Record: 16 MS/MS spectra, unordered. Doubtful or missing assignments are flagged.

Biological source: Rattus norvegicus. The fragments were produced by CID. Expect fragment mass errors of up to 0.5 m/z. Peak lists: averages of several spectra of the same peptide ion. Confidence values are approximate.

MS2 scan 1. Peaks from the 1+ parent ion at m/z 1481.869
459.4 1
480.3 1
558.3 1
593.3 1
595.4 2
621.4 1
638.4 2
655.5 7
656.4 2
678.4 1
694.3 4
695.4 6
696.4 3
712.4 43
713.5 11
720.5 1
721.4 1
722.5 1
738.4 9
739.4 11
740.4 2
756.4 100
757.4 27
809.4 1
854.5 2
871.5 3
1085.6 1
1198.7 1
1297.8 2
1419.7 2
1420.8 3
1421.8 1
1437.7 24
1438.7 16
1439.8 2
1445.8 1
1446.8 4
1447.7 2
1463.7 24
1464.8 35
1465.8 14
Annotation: 756.4 y_7 | 1464.8 prec-NH3 | 757.4 y_7 M+1 | 1463.7 prec-H2O | 739.4 y_7-NH3 | 738.4 y_7-H2O | 871.5 y_8 | 740.4 y_7-NH3 M+1
Sequence: ALVITIDTPVLGNR
How sure: 99%
Bond coverage: 2 of 13

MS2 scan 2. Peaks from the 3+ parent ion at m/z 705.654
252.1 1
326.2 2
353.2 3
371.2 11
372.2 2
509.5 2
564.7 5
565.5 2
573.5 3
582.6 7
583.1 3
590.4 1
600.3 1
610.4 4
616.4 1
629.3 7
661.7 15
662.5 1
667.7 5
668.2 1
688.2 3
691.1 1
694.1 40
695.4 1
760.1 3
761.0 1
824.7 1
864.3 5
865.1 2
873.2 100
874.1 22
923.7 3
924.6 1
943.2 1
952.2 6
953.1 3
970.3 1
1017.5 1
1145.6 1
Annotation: 873.2 y_16 2+ | 371.2 b_4 | 582.6 y_16 3+ | 760.1 y_14 2+ | 923.7 y_17 2+ | 509.5 y_9 2+ | 372.2 b_4 M+1 | 1145.6 y_10
Sequence: DPGTPESGNDQPQSDKESVK
How sure: 99%
Bond coverage: 5 of 19

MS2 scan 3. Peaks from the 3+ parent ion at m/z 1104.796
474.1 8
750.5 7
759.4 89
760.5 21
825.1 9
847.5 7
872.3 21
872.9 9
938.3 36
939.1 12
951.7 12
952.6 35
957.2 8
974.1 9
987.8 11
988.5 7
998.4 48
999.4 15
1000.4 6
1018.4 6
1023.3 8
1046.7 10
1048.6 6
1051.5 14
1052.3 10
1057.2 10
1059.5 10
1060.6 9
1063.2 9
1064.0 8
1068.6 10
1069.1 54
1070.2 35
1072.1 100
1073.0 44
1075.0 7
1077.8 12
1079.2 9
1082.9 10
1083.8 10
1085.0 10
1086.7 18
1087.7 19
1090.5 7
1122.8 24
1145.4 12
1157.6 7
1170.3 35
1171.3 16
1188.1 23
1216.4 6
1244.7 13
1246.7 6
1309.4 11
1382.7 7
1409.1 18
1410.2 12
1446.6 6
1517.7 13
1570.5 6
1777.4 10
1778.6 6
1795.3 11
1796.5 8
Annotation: 1072.1 y_20 2+ | 759.4 y_14 2+ | 1069.1 b_8 | 998.4 y_9 | 938.3 b_7 | 1170.3 b_9 | 952.6 y_17 2+ | 1070.2 b_8 M+1 | 1122.8 y_21 2+ | 1188.1 y_22 2+ | 872.3 y_16 2+ | 1171.3 b_9 M+1 | 999.4 y_9 M+1 | 1517.7 y_14 or b_27-H2O 2+ | 1244.7 y_23 2+ | 987.8 y_18 2+ | 1309.4 y_24 2+ | 825.1 b_6 | 1023.3 y_19 2+ | 1382.7 y_25 2+ | 750.5 y_14-H2O 2+
Sequence: C[Pyro-carbamidomethyl]EYLM[Oxidation]ELMTPAAC[Carbamidomethyl]PEPPPEVPTDGDHDEL
How sure: 90%
Bond coverage: 12 of 28

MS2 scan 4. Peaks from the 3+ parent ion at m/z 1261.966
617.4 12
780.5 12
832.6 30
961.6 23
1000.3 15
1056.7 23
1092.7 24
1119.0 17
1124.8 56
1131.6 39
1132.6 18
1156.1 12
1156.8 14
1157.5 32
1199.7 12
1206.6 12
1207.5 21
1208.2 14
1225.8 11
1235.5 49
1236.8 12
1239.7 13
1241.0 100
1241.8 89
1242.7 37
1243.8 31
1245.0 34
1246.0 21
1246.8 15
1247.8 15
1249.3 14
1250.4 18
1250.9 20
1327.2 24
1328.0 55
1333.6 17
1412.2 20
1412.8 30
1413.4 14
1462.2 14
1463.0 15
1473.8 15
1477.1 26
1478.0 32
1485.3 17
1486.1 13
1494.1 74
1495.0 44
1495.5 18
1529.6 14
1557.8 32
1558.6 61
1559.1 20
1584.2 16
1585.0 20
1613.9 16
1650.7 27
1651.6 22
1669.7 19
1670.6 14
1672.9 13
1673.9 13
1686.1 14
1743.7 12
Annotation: 1494.1 y_29 2+ | 1131.6 y_11 | 1557.8 y_31 2+ | 832.6 y_8 | 1650.7 y_33 2+ | 1477.1 b_30 2+ | 1327.2 b_27 2+ | 961.6 y_9 | 1412.2 b_29 2+ | 1669.7 b_34 2+ | 1132.6 y_11 M+1 | 1000.3 b_21 2+ | 1473.8 y_14 | 1686.1 y_34 2+ | 1529.6 y_30 2+ | 1673.9 y_16 M+1 | 1672.9 y_16 | 1743.7 y_35 2+ | 617.4 y_6 | 1156.1 b_24 2+ | 780.5 b_9-H2O | 1206.6 b_25 2+
Sequence: GLQDAGQGAPAHAGLAELGHM[Oxidation]LAQTLQGLESQGINTGR
How sure: 90%
Bond coverage: 15 of 37

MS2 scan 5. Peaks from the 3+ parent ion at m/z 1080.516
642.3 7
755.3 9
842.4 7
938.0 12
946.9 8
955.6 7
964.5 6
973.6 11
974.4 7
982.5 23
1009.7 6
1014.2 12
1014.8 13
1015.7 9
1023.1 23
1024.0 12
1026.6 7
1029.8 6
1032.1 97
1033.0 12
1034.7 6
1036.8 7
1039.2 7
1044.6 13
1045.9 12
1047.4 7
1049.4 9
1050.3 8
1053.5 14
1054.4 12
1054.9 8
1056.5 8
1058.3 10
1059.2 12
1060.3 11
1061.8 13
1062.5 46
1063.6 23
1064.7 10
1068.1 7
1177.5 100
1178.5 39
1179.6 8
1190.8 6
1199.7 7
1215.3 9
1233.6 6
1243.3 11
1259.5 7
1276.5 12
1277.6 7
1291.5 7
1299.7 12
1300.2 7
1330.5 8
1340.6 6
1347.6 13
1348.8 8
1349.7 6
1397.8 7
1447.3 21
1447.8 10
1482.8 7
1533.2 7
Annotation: 1177.5 y_11 | 1032.1 b_21 2+ | 1062.5 y_10 | 1178.5 y_11 M+1 | 1063.6 y_10 M+1 | 1023.1 b_21-H2O 2+ | 1447.3 b_29 2+ | 1347.6 y_13 | 938.0 b_19-H2O 2+ | 1276.5 y_12 | 1299.7 y_26 2+ | 1243.3 y_25 2+ | 973.6 b_20-H2O 2+ | 755.3 b_7 | 1330.5 b_14 | 1199.7 y_24 2+ | 642.3 b_6 | 955.6 y_18 2+ | 1482.8 b_30 2+ | 1277.6 y_12 M+1 | 1533.2 b_31 2+ | 842.4 b_8 | 1259.5 b_13
Sequence: DEGQIVLSGDSGTAAENTFAVDPDSGFLVATR
How sure: 90%
Bond coverage: 12 of 31

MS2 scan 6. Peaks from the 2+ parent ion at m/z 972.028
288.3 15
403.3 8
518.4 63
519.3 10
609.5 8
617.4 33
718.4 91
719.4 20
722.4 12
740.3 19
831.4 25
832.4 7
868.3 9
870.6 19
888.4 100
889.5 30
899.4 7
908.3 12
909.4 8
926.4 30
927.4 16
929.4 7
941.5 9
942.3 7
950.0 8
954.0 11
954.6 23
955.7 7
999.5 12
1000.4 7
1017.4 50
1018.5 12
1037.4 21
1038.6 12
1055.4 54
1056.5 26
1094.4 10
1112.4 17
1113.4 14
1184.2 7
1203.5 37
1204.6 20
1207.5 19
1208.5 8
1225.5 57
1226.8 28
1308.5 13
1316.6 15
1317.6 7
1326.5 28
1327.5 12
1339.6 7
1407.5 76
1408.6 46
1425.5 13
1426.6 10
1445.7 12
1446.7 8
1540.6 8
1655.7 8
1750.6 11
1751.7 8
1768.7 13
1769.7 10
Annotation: 888.4 y_8 | 718.4 y_6 | 518.4 y_4 | 1225.5 b_11 | 1055.4 b_9 | 1017.4 y_9 | 1203.5 y_10 | 617.4 y_5 | 889.5 y_8 M+1 | 926.4 b_8 | 1326.5 b_12 | 1056.5 b_9 M+1 | 831.4 y_7 | 1037.4 b_9-H2O | 1204.6 y_10 M+1 | 719.4 y_6 M+1 | 1207.5 b_11-H2O | 740.3 b_7 | 1112.4 b_10 | 927.4 b_8 M+1 | 288.3 y_2 | 1316.6 y_11 | 1113.4 b_10 M+1 | 1425.5 b_13 | 1768.7 b_16 | 1308.5 b_12-H2O | 1327.5 b_12 M+1 | 1445.7 y_12 | 908.3 b_8-H2O | 722.4 b_7-H2O | 1018.5 y_9 M+1 | 1038.6 b_9-H2O M+1 | 1426.6 b_13 M+1 | 1769.7 b_16 M+1 | 1094.4 b_10-H2O | 519.3 y_4 M+1 | 1208.5 b_11-H2O M+1 | 1540.6 b_14 or y_13-H2O | 1446.7 y_12 M+1 | 909.4 b_8-H2O M+1 | 1655.7 b_15 | 403.3 y_3 | 832.4 y_7 M+1 | 1317.6 y_11 M+1
Sequence: GLTLIELWEGLTVDDIR
How sure: 99%
Bond coverage: 12 of 16

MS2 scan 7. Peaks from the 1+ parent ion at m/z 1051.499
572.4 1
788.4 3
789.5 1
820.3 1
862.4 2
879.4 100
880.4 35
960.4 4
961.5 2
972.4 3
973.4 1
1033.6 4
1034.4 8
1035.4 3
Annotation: 879.4 y_7 | 880.4 y_7 M+1 | 1034.4 prec-NH3
Sequence: GDFC[Carbamidomethyl]IQVGR
How sure: 90%
Bond coverage: 1 of 8

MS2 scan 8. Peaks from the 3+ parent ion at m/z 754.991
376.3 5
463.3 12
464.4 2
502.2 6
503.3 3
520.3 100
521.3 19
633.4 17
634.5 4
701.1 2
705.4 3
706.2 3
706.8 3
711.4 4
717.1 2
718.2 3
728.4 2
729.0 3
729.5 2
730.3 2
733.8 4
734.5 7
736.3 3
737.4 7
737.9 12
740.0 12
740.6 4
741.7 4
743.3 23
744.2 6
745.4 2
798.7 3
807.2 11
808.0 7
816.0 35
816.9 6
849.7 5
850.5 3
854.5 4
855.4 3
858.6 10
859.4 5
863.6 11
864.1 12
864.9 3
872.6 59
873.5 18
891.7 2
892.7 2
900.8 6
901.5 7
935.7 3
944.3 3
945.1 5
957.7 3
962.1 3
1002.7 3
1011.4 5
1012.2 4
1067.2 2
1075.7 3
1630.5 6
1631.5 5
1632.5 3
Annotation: 520.3 y_5 | 872.6 b_15 2+ | 816.0 b_14 2+ | 521.3 y_5 M+1 | 633.4 y_6 | 463.3 y_4 | 863.6 b_15-H2O 2+ | 1630.5 b_14 | 502.2 y_5-H2O | 1011.4 y_9 | 1631.5 b_14 M+1 | 376.3 y_3 | 634.5 y_6 M+1 | 464.4 y_4 M+1
Sequence: E[Glu->pyro-Glu]GYCFSEVLQNM[Oxidation]CQIGSSNR
How sure: 90%
Bond coverage: 5 of 19

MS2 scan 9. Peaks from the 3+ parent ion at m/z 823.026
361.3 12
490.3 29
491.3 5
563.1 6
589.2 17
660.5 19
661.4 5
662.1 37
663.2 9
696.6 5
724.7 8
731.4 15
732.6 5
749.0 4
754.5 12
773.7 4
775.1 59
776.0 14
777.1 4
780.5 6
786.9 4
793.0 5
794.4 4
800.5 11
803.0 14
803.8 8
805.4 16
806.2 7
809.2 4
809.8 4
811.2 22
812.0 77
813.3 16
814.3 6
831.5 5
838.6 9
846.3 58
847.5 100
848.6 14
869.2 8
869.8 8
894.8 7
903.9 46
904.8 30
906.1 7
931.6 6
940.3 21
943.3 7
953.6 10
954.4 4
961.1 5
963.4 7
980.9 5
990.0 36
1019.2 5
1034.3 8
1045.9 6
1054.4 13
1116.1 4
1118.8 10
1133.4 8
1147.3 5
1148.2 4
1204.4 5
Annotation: 775.1 y_7 | 846.3 y_8 | 490.3 b_4 | 660.5 y_6 | 776.0 y_7 M+1 | 1133.4 y_19 2+ | 943.3 b_8 | 661.4 y_6 M+1 | 491.3 b_4 M+1
Sequence: AMTWSHNDMWM[Oxidation]LTADHGGYVK
How sure: 65%
Competing matches: AMTWSHNDM[Oxidation]WMLTADHGGYVK - 20%
The doubt is over which residue is modified.

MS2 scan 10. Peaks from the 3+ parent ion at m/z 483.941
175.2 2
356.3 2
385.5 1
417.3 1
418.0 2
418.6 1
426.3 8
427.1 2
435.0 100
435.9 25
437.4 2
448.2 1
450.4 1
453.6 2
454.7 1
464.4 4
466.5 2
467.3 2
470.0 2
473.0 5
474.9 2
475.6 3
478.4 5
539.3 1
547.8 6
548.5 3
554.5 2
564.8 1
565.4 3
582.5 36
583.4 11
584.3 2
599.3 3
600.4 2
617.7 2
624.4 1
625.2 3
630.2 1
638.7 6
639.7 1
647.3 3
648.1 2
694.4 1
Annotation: 435.0 y_6 2+ | 582.5 b_5 | 583.4 b_5 M+1 | 547.8 y_8 2+ | 638.7 b_10 2+ | 599.3 y_4 | 175.2 y_1 | 600.4 y_4 M+1
Sequence: AKRPELRNYFR
How sure: 98%
Bond coverage: 4 of 10

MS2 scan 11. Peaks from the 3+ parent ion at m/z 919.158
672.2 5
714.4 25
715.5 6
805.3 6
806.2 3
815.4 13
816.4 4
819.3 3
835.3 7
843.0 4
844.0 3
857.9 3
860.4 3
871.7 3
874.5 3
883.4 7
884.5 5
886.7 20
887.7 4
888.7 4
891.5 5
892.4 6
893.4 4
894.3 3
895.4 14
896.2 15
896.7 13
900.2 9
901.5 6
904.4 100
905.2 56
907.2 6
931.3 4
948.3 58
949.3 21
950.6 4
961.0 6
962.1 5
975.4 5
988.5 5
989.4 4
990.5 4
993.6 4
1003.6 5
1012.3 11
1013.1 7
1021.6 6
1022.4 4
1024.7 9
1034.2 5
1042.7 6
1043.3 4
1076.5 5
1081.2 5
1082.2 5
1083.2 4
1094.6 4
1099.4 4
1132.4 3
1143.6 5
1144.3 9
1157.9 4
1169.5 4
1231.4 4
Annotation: 904.4 y_17 2+ | 948.3 b_8 | 714.4 y_6 | 949.3 b_8 M+1 | 895.4 y_17-H2O 2+ | 815.4 y_7 | 835.3 b_7 | 1003.6 y_9 | 672.2 b_6 | 816.4 y_7 M+1
Sequence: EGMQLIYLPPSPLLAESTTPITDIR
How sure: 90%
Bond coverage: 6 of 24

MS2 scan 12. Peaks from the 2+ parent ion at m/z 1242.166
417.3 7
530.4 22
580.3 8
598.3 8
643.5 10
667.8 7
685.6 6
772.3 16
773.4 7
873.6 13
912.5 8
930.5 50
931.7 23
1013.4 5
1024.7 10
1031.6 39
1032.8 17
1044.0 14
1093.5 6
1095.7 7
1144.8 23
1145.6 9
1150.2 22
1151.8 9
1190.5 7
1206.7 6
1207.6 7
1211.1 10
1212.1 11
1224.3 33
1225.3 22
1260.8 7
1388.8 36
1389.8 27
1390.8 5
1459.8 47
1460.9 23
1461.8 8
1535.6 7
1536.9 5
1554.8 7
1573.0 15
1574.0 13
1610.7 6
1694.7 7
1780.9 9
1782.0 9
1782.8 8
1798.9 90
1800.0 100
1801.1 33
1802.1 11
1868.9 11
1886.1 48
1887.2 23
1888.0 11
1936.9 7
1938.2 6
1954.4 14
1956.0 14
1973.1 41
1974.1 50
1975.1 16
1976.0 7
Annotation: 1800.0 y_16 M+1 | 1798.9 y_16 | 1974.1 y_18 M+1 | 930.5 y_8 | 1886.1 y_17 | 1459.8 y_13 | 1973.1 y_18 | 1031.6 y_9 | 1388.8 y_12 | 1389.8 y_12 M+1 | 1460.9 y_13 M+1 | 1144.8 y_10 | 1887.2 y_17 M+1 | 530.4 y_4 | 1150.2 y_22 2+ | 772.3 y_6 | 1573.0 y_14 | 1044.0 y_19 2+ | 1956.0 y_18-NH3 | 873.6 y_7 | 1574.0 y_14 M+1 | 1868.9 y_17-NH3 | 643.5 y_5 | 1024.7 b_11 | 1780.9 y_16-H2O | 1782.0 y_16-H2O M+1 | 598.3 b_7 | 580.3 b_7-H2O | 912.5 y_8-H2O | 1095.7 b_12 | 1207.6 b_13-NH3 | 1554.8 y_14-H2O | 417.3 y_3 | 773.4 y_6 M+1 | 1610.7 b_17 | 1093.5 y_20 2+ | 685.6 b_8 | 1536.9 b_16-NH3
Sequence: AIGGVISSPELAEDLTGTEILLER
How sure: 99%
Bond coverage: 17 of 23

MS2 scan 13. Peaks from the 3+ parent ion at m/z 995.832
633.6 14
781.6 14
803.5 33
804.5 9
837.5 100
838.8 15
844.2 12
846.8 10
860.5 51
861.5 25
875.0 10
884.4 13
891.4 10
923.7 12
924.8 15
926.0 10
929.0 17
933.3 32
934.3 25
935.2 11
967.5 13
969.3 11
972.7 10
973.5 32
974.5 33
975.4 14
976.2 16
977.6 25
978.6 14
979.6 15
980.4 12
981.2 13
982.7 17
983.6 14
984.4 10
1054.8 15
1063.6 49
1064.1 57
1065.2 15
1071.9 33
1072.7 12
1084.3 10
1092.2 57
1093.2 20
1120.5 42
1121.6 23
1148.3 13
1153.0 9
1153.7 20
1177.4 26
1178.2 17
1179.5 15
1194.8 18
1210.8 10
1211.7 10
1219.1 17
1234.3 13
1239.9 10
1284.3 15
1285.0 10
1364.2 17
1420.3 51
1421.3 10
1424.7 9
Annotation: 1092.2 b_19 2+ | 860.5 y_8 | 1420.3 b_25 2+ | 1063.6 b_18 2+ | 1120.5 y_10 or b_20 2+ | 1071.9 y_19 2+ | 803.5 y_7 | 973.5 y_9 | 933.3 b_16 2+ | 1177.4 b_21 2+ | 861.5 y_8 M+1 | 1284.3 y_22 2+ | 781.6 y_14 2+ | 1234.3 b_22 2+ | 844.2 b_7 | 1210.8 y_21 2+ | 1424.7 b_12 | 804.5 y_7 M+1
Sequence: GDFVFDYPRPVMPNMVFIGGINC[Carbamidomethyl]VIK
How sure: 99%
Bond coverage: 11 of 25

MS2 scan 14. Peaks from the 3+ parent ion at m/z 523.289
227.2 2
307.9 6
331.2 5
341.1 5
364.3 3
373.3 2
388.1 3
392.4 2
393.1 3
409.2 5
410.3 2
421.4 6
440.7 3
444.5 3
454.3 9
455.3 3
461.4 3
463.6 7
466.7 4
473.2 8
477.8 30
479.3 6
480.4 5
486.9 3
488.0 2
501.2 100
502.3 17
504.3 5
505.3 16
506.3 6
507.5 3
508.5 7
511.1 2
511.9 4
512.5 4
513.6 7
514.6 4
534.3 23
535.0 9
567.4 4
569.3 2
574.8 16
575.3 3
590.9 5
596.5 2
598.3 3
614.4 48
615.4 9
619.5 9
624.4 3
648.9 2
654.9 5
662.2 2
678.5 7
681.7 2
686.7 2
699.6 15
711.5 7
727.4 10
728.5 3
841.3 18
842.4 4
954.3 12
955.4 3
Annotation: 501.2 b_6 | 614.4 b_7 | 477.8 y_10 2+ | 534.3 y_11 2+ | 841.3 y_9 | 502.3 b_6 M+1 | 954.3 y_10 | 727.4 b_8 | 615.4 b_7 M+1 | 473.2 a_6 | 590.9 y_12 2+ | 842.4 y_9 M+1 | 955.4 y_10 M+1 | 388.1 b_5 | 728.5 b_8 M+1
Sequence: ATAGSLILPPGPGGTMK
How sure: 90%
Bond coverage: 4 of 16

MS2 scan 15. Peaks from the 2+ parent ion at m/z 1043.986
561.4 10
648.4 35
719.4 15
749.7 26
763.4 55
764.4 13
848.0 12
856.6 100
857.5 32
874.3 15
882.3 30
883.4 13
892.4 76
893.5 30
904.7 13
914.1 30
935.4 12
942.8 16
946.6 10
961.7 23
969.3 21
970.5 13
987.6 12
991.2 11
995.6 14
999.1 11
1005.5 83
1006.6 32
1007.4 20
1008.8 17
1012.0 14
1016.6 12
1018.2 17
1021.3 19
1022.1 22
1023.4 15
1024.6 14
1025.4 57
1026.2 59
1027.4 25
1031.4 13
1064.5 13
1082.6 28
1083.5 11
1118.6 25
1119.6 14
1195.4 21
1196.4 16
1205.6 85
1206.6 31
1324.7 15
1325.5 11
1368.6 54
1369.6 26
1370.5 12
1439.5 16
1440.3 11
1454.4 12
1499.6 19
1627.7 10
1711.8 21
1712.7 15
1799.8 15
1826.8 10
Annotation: 856.6 y_15 2+ | 1205.6 y_11 | 1005.5 y_9 | 892.4 y_8 | 763.4 y_7 | 1368.6 y_12 | 648.4 y_6 | 1006.6 y_9 M+1 | 1206.6 y_11 M+1 | 882.3 b_7 | 914.1 y_16 2+ | 893.5 y_8 M+1 | 1082.6 b_9 | 1369.6 y_12 M+1 | 1118.6 y_10 | 1711.8 y_15 | 969.3 b_8 | 1499.6 y_13 | 1439.5 b_12 | 719.4 b_6 | 1799.8 b_16 | 874.3 y_8-H2O | 1712.7 y_15 M+1 | 1324.7 b_11 | 1119.6 y_10 M+1 | 1064.5 b_9-H2O | 883.4 b_7 M+1 | 764.4 y_7 M+1 | 1083.5 b_9 M+1 | 1325.5 b_11 M+1 | 1440.3 b_12 M+1 | 561.4 y_5 | 1826.8 y_16 | 1627.7 b_14
Sequence: FLDPDMYSLLEDSTGDLR
How sure: 99%
Bond coverage: 13 of 17

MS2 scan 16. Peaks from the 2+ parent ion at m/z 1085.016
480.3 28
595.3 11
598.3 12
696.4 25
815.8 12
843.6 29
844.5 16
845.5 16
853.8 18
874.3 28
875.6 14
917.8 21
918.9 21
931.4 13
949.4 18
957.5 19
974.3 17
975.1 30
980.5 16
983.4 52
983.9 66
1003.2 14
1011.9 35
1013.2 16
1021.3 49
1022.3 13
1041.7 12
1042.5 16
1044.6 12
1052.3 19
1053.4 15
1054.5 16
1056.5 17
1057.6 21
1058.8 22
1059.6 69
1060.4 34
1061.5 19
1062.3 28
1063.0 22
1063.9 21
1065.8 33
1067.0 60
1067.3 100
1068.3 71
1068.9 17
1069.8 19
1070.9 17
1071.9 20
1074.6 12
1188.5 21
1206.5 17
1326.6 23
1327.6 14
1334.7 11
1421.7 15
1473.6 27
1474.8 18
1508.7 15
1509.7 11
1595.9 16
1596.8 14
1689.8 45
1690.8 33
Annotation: 983.9 b_17 2+ | 1689.8 b_15 | 1011.9 b_18 2+ | 1690.8 b_15 M+1 | 843.6 y_7 | 480.3 y_4 | 1473.6 b_13 | 696.4 y_6 | 1326.6 b_12 | 1188.5 y_10-H2O | 1056.5 y_18 2+ | 1206.5 y_10 | 980.5 y_8 | 1595.9 y_14 | 844.5 y_7 M+1 | 1421.7 y_12 | 1508.7 y_13 | 1596.8 y_14 M+1 | 1327.6 b_12 M+1 | 1074.6 b_10-H2O | 1509.7 y_13 M+1 | 1334.7 y_11 | 595.3 y_5
Sequence: GFLQQSSSKEPHFTDFEGK
How sure: 99%
Bond coverage: 13 of 18